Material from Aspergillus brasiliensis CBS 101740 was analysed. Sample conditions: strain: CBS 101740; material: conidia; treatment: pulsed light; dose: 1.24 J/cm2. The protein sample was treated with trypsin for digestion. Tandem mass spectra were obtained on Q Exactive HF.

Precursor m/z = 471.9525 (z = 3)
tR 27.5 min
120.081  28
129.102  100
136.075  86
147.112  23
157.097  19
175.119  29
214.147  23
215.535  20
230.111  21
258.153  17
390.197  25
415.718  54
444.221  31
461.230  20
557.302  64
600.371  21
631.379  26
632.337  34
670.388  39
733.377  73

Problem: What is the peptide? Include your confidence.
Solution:
1. TRDALILLKQDK	99%

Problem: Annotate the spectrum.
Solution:
m/z 129.10: y1-H2O
m/z 147.11: y1
m/z 258.15: b2
m/z 390.20: y3
m/z 444.22: b4
m/z 557.30: b5
m/z 631.38: y5
m/z 670.39: b6

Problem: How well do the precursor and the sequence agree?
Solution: Since the calculated m/z is 471.9523, the error works out to +0.4 ppm.

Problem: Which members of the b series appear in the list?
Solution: b2, b4, b5 and b6.

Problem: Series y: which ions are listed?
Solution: y1, y3 and y5.

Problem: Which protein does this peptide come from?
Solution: Uncharacterized protein (ASPBRDRAFT_180929, A0A1L9UGB3), residues 24 to 35.